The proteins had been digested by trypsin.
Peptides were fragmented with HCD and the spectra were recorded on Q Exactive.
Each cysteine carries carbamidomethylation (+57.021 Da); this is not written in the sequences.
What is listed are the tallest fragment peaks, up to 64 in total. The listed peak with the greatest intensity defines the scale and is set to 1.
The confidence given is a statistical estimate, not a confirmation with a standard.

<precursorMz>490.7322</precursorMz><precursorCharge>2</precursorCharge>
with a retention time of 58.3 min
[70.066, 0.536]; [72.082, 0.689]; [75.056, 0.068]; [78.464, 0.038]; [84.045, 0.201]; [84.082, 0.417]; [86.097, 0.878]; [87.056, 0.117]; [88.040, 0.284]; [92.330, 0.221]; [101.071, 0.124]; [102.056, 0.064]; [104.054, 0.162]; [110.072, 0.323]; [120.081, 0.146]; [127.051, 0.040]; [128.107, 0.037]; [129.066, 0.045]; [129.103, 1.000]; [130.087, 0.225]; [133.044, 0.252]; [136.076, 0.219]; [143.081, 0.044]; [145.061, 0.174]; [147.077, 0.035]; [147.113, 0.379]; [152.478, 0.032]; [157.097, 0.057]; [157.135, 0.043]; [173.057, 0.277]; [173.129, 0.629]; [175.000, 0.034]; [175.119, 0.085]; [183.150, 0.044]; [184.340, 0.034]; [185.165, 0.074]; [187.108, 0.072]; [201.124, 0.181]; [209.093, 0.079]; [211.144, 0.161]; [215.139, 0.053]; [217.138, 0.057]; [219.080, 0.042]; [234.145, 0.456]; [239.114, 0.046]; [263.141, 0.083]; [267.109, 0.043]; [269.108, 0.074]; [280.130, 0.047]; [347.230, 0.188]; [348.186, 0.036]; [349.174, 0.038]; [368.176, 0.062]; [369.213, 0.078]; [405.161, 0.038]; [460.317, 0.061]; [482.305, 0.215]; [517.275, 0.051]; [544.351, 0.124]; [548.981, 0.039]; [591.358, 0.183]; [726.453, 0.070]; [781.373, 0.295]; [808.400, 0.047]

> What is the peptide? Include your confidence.
  DGGCMLLSK 0.99

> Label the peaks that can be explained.
84.082 = Imm-K-NH3, 86.097 = Imm-L/I, 88.040 = a1, 104.054 = Imm-M, 129.103 = y1-H2O, 130.087 = y1-NH3, 133.044 = Imm-C(cam), 145.061 = a2, 147.113 = y1, 173.057 = b2, 234.145 = y2, 347.230 = y3, 460.317 = y4, 591.358 = y5, 808.400 = y7